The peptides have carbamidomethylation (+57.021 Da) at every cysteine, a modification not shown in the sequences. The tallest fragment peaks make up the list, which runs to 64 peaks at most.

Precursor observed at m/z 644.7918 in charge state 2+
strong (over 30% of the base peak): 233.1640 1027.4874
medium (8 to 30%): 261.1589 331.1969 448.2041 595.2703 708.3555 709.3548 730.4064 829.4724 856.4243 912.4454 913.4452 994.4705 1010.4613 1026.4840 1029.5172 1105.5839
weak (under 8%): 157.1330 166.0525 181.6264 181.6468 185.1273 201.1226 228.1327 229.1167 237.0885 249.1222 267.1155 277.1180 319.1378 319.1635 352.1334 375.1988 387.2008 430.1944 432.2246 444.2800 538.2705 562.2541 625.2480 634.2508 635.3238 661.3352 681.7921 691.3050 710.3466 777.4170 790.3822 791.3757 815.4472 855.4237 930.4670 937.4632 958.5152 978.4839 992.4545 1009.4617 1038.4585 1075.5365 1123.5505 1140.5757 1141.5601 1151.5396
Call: M(+15.99)FGFESWVGGR, probability 65%
Fragment annotation: 661.3352 [y6], 790.3822 [y7], 937.4632 [y8], 994.4705 [y9], 1141.5601 [y10], 352.1334 [b3], 1123.5505 [y10-H2O], 267.1155 [a2]

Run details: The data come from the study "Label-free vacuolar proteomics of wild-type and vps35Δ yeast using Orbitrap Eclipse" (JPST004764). The sample derives from Saccharomyces cerevisiae. The sample: strain: BY4741; material: isolated vacuoles; genotype: wild type; time: stationary phase. Digestion: trypsin. Spectra from Orbitrap Eclipse, fragmentation method HCD.